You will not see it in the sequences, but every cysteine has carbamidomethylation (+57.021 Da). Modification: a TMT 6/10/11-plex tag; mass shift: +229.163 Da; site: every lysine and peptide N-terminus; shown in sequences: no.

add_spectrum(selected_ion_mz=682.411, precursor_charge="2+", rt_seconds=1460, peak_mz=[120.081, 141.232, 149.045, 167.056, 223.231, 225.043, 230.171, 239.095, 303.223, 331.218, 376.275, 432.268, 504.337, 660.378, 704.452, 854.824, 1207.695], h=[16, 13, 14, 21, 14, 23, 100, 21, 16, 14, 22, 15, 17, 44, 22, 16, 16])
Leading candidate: TTLDSIQK
Probability correct: 95%
Runners-up: TTLDNTIK, probability 5%
The evidence is split between these peptides.
Modified residues: only the fixed ones
Monoisotopic mass: 1362.8124 Da
Share of listed intensity explained: 62%
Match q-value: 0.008
Source protein: Tetraspanin (cd63, Q6P2T9)
Location: 132-139
Residues the ladder does not order: L3-D4, S5-I6
Identified fragments (top candidate):
| m/z | ion |
|---|---|
| 230.171 | cleaved tag |
| 303.223 | a1 |
| 331.218 | b1 |
| 376.275 | y1 |
| 432.268 | b2 |
| 504.337 | y2 |
| 660.378 | b4 |
| 704.452 | y4 |

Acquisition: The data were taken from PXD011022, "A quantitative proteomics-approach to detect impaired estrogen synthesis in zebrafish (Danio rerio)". The specimen is from Danio rerio. Sample conditions: material: liver; time: 21 days exposure. The digest was prepared with trypsin. The data come from Q Exactive.